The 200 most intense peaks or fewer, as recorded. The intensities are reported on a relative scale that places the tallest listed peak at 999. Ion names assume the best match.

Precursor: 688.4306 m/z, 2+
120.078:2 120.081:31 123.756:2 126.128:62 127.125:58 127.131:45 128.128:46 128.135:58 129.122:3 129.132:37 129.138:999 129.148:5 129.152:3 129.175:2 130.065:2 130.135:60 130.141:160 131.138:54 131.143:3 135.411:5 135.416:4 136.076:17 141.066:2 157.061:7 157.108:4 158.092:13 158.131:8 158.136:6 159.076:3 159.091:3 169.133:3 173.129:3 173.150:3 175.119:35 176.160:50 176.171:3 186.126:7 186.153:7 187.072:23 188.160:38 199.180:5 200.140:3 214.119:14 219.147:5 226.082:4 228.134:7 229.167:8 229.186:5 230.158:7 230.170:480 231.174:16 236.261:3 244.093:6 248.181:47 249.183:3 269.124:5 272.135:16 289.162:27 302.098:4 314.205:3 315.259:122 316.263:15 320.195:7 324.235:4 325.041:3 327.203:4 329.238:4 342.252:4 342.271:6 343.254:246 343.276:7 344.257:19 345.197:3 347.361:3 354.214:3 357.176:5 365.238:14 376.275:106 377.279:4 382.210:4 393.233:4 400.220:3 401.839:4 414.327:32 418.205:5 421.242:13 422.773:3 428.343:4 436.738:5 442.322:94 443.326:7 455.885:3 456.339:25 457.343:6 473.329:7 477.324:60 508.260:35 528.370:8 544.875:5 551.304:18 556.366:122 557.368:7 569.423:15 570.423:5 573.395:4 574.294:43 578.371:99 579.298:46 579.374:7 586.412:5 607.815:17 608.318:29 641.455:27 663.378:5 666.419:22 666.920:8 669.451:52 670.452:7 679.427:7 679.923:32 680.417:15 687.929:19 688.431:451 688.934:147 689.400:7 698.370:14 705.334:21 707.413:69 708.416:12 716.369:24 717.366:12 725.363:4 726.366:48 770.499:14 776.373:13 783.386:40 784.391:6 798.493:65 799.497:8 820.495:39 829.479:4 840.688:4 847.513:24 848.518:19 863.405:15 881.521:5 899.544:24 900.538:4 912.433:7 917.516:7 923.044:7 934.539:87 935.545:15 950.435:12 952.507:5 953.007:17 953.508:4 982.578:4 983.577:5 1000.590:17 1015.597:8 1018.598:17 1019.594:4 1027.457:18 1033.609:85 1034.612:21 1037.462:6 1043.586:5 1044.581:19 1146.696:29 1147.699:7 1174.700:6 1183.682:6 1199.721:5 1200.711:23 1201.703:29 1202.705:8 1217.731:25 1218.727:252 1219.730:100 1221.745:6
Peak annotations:
376.275  y1
477.324  y2
578.371  y3
707.413  y4
354.214  y4(2+)
820.495  y5
934.539  y6
1033.609  y7
343.254  b1
442.322  b2
556.366  b3
669.451  b4
798.493  b5
899.544  b6
1000.590  b7
689.400  y4-H2O
917.516  y6-NH3
1015.597  y7-H2O
982.578  b7-H2O
315.259  a1
414.327  a2
528.370  a3
641.455  a4
770.499  a5
679.427  p-H2O(2+)
679.923  p-NH3(2+)
688.431  p(2+)
186.126  VN-CO internal
200.140  NL-CO internal
214.119  VN internal
228.134  NL internal
327.203  VNL internal
357.176  NLE internal
230.170  tag ion
126.128  reporter
127.125  reporter
127.131  reporter
128.128  reporter
128.135  reporter
129.132  reporter
129.138  reporter
130.135  reporter
130.141  reporter
131.138  reporter
131.143  reporter
231.174  tag ion iso1
316.263  a1 iso1
344.257  b1 iso1
377.279  y1 iso1
443.326  b2 iso1
557.368  b3 iso1
579.374  y3 iso1
670.452  b4 iso1
688.934  p(2+) iso1
708.416  y4 iso1
799.497  b5 iso1
935.545  y6 iso1
983.577  b7-H2O iso1
1034.612  y7 iso1
Call: (+229.16)-LVNLETTK(+229.16) [confident, 99%]
Mods: a TMT 6/10/11-plex tag on the N-terminus and a TMT 6/10/11-plex tag on K8; Formula: C56[13C]8H112N12[15N]2O18; Calculated mass: 1374.8488 Da; Matched intensity: 71%; Source protein: Protein disulfide-isomerase A2 (PDIA2, Q13087); Residues: 338-345; Protein's organism: Homo sapiens

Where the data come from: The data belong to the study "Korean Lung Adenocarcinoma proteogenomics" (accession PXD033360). Sample origin: Homo sapiens. Sample details: material: lung tissue; clinical group: never-smoker lung adenocarcinoma without EGFR or ALK alteration; extract: tryptic peptides, high-pH reversed-phase fraction, global proteome; fraction: 15. Enzymatic digestion was performed using trypsin. The mass spectrometer used was Q Exactive, with HCD as the fragmentation method.